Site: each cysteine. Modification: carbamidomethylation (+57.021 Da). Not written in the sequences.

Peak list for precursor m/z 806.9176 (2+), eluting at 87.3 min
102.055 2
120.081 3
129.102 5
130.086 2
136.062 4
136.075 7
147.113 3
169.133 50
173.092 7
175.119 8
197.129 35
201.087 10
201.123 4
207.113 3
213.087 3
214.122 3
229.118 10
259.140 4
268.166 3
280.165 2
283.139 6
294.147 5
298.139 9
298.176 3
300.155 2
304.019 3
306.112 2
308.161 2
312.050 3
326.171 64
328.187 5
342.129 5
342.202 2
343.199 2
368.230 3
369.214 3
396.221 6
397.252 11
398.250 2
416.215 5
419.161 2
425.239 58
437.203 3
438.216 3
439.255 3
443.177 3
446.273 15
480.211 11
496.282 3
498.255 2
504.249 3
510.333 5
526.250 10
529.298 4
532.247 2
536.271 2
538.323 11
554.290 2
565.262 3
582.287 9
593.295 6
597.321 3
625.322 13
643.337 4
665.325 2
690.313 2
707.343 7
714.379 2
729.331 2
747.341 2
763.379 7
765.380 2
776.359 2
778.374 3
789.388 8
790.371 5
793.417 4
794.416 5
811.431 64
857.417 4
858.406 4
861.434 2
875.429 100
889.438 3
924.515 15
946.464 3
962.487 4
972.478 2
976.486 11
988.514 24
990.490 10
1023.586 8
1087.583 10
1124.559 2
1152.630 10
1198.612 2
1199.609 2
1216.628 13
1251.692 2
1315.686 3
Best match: AEPVEVIPANLGEM(ox)K (99%)
Chemical formula: C70H117N17O24S | Calculated monoisotopic mass: 1611.8178 Da | Precursor error: +1.8 ppm | Cleavages seen: 12 of 14 | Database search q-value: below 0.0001 | Precursor neutral mass: 1611.821 Da
Fragment annotation: 102.055 immonium E, 129.102 y1-H2O, 130.086 y1-NH3, 147.113 y1, 173.092 a2, 201.087 b2, 283.139 internal-PAN, 294.147 y2, 298.139 b3, 300.155 internal-LGE, 308.161 internal-EPV-H2O, 326.171 internal-EPV, 328.187 internal-VEV, 342.202 internal-EVI, 396.221 internal-IPAN, 416.215 y4-CH4SO, 425.239 internal-PVEV, 438.216 y8++, 439.255 internal-EVIP, 480.211 y4, 498.255 a5, 526.250 b5, 529.298 y5-CH4SO, 538.323 internal-PVEVI, 582.287 internal-PANLGE, 593.295 y5, 597.321 a6, 625.322 b6, 643.337 y6-CH4SO, 690.313 y6-NH3, 707.343 y6, 714.379 y7-CH4SO, 778.374 y7, 811.431 y8-CH4SO, 857.417 y8-H2O, 858.406 y8-NH3, 875.429 y8, 924.515 y9-CH4SO, 988.514 y9, 1023.586 y10-CH4SO, 1087.583 y10, 1152.630 y11-CH4SO, 1198.612 y11-H2O, 1199.609 y11-NH3, 1216.628 y11, 1251.692 y12-CH4SO, 1315.686 y12

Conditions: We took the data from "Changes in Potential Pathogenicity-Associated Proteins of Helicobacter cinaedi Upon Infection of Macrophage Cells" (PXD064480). Sample organism: Helicobacter cinaedi CCUG 18818 = ATCC BAA-847. The sample: strain: ATCC BAA-847. The digesting enzyme was trypsin. For these measurements the instrument was Q Exactive HF.